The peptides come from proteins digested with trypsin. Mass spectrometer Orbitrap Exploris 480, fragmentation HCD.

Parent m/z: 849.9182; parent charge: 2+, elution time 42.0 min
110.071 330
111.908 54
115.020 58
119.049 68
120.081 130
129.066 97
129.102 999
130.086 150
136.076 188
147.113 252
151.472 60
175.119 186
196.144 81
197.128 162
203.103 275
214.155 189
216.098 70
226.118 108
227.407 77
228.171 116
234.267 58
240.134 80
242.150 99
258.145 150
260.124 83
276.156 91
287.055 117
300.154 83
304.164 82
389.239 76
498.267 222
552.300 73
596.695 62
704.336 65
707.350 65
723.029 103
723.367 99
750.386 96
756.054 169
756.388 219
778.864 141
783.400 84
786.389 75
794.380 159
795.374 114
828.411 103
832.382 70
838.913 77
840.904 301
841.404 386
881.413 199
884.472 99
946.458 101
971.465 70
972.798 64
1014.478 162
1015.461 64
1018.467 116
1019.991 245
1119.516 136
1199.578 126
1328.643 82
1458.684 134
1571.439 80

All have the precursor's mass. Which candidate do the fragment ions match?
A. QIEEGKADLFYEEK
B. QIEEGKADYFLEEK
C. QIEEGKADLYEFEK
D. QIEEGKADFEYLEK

D fits best.

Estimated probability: 99%
Assigned peaks: imm. F at 120.081; y1-H2O+ at 129.102; y1-NH3+ at 130.086; imm. Y at 136.076; y1+ at 147.113; a2+ at 214.155; b2+ at 242.150; y2-H2O+ at 258.145; y2+ at 276.156; y3+ at 389.239; y4+ at 552.300; b7+ at 756.388; y6+ at 828.411; parent-H2O++ at 840.904; parent-NH3++ at 841.404; y8+ at 1014.478; b9+ at 1018.467; y10+ at 1199.578; y11+ at 1328.643